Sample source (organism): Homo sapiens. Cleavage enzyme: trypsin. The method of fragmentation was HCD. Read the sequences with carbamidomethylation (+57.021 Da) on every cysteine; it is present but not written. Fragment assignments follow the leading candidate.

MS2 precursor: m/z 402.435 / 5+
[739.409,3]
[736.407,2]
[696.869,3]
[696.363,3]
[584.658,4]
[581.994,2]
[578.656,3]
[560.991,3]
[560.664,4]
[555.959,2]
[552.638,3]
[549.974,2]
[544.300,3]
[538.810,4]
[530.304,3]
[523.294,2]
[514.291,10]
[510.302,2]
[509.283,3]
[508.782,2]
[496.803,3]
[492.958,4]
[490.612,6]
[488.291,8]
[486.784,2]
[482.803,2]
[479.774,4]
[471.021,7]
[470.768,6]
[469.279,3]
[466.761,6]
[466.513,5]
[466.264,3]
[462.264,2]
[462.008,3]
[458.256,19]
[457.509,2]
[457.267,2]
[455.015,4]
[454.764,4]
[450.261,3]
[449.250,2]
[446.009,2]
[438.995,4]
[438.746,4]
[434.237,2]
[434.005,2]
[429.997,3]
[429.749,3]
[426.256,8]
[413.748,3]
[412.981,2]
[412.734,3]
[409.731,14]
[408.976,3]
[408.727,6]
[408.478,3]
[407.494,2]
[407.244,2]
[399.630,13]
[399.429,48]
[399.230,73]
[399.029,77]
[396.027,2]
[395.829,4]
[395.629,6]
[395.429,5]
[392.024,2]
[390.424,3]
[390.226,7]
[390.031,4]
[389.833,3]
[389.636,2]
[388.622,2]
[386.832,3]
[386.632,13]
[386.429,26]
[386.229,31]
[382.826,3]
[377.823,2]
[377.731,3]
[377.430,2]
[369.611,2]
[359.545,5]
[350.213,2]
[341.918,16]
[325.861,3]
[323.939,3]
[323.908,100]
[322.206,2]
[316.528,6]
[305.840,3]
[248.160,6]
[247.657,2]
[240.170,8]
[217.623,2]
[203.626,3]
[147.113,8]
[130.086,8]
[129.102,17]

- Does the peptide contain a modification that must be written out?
  Modified: yes (oxidation on M15).

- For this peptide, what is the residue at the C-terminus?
  The residue is lysine (K).

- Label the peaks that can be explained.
  147.11,y1 +K
248.16,y2 +T
409.73,y7++
458.26,y8++ +P
305.84,y8+++
508.78,y9++ +T
490.61,y13+++
514.29,y14+++ +A
584.66,y16+++ +PN
129.10,b2++ +KK
496.80,b9++
549.97,b15+++
130.09,y1-NH3
377.73,y7-CH4SO++
426.26,y8-CH4SO++
449.25,y8-H2O++
240.17,b2-NH3
390.23,b7-NH3++
488.29,b9-NH3++
538.81,b10-NH3++
389.64,parent-CH4SO^5
399.03,parent-NH3^5
389.83,parent-CH4SO^5 13C
390.03,parent-CH4SO^5 13C2
399.23,parent-NH3^5 13C
399.43,parent-NH3^5 13C2
399.63,parent-NH3^5 13C3

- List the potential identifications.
  1. KKPNATRPVTPPRGM(+15.99)ITK	confident, 99%

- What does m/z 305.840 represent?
  The m/z 305.840 peak is y8+++, meaning the last 8 residues (PPRGMITK), charge 3+.

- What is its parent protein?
  Serine/threonine-protein phosphatase PP1-gamma catalytic subunit (PPP1CC, P36873), residues 302 to 319.

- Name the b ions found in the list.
  b2, b9 and b15.